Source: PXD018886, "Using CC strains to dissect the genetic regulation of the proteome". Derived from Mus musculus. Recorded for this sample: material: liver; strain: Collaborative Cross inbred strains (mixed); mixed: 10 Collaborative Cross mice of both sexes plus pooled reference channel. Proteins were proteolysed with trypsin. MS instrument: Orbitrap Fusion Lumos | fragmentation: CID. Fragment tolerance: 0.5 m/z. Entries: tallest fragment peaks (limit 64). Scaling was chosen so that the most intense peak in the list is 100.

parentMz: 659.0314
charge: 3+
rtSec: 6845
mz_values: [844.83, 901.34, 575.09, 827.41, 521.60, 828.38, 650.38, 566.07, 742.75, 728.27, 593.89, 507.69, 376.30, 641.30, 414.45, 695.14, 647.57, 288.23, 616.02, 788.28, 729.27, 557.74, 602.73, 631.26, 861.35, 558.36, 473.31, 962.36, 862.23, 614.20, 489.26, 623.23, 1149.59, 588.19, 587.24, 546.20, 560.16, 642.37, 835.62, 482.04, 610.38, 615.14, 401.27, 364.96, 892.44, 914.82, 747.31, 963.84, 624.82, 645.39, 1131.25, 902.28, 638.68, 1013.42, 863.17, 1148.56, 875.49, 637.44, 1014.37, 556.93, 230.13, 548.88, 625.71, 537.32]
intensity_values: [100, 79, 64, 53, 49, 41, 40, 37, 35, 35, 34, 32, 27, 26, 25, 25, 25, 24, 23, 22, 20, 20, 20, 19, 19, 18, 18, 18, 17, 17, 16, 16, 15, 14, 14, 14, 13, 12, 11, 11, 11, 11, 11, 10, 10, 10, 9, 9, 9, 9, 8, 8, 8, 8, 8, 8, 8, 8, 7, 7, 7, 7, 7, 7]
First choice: [TMT6plex]-LQSGLVWTNC[Carbamidomethyl]WLIR
Probability correct: 99%
Mods: a TMT 6/10/11-plex tag on the N-terminus and carbamidomethylation on C10
Molecular formula: C88[13C]4H144N23[15N]O22S
Theoretical neutral mass: 1974.0712 Da
Mass error: +0.6 ppm
Share of listed intensity explained: 46%
Bond coverage: 10 of 13
Species: Mus musculus
Order taken from the database: L1-S3, G4-L5
Marked peaks:
844.83 b_12^2
901.34 b_13^2
575.09 y_8^2
827.41 b_6
728.27 b_5
507.69 b_7^2
695.14 b_10^2
288.23 y_2
788.28 b_11^2
729.27 b_5 13C
557.74 b_8^2
861.35 y_6
558.36 b_3
962.36 y_7
587.24 y_4
482.04 y_7^2
401.27 y_3
747.31 y_5
624.82 y_9^2
1013.42 b_7
1148.56 y_8
548.88 b_8-18^2